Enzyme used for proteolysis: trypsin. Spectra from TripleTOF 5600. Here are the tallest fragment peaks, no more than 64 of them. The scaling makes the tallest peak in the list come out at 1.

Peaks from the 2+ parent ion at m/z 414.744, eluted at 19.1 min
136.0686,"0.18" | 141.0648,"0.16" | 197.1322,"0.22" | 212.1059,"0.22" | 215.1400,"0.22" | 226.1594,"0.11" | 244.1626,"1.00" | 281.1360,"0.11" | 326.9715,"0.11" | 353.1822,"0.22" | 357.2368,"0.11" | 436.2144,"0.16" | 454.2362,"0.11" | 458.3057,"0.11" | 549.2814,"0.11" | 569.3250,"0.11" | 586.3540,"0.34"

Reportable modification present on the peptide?
Nope.

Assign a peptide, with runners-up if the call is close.
ELQTIPK
Est. probability: 0.99
Competing matches: none found

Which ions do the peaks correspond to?
215.1400 [a2], 244.1626 [y2], 353.1822 [b3-H2O], 454.2362 [b4-H2O], 458.3057 [y4], 569.3250 [y5-NH3], 586.3540 [y5]

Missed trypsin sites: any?
No missed sites.

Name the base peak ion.
m/z 244.1626 is assigned as y2, that is, the last 2 residues (PK), charge 1+.

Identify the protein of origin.
Aspartate ammonia-lyase (aspA, Q8XDS0, Escherichia coli), residues 64 to 70.

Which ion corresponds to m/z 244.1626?
m/z 244.1626 represents y2, namely the last 2 residues (PK), charge 1+.